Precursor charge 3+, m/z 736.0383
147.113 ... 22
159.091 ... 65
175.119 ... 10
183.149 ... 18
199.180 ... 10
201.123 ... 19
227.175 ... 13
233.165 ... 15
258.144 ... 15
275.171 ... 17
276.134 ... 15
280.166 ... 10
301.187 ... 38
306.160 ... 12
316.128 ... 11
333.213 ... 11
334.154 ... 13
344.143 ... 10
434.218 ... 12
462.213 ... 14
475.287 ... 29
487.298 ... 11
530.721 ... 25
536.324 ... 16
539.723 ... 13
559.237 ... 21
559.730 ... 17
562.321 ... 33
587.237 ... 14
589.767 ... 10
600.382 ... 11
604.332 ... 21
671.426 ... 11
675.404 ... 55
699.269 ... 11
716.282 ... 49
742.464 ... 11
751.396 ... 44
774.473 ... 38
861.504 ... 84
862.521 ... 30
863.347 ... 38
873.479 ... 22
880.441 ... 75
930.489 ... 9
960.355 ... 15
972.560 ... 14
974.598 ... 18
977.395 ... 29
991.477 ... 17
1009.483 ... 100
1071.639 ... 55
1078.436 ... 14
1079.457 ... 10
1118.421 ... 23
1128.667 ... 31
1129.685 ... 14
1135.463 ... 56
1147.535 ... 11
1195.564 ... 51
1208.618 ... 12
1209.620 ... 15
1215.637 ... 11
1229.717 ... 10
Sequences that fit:
#1 (+43.01)-REEEEFNTGPLSVLTQSVK, firm
Chemical formula: C94H152N26O35; Monoisotopic mass: 2205.0913 Da; Mass error: +0.8 ppm; Intensity explained: 46%; From protein: Small nuclear ribonucleoprotein Sm D2 (SNRPD2, P62316); Protein positions: 19-37; Species: Homo sapiens; Observed mass: 2205.093 Da
Ions assigned:
| m/z | ion |
|---|---|
| 861.504 | y8 |
| 1135.463 | b9 |
| 675.404 | y6 |
| 1071.639 | y10 |
| 716.282 | b5 |
| 863.347 | b6 |
| 774.473 | y7 |
| 562.321 | y5 |
| 1128.667 | y11 |
| 977.395 | b7 |
| 530.721 | b8-H2O 2+ |
| 1118.421 | b9-NH3 |
| 147.113 | y1 |
| 559.237 | b9-H2O 2+ |
| 201.123 | int(LS) |
| 974.598 | y9 |
| 559.730 | b9-NH3 2+ |
| 536.324 | y10 2+ |
| 960.355 | b7-NH3 |
| 1078.436 | b8 |
| 587.237 | b4 |
| 539.723 | b8 2+ |
| 333.213 | y3 |
| 699.269 | b5-NH3 |
| 1229.717 | y12 |

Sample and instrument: The sample is from Homo sapiens. Conditions of this sample: strain: NB4; material: cells; medium: RPMI-1640; method: label-free nanoLC-MS/MS, Q Exactive, Top10 HCD. The protease used was trypsin. The technique used to fragment the peptides was HCD.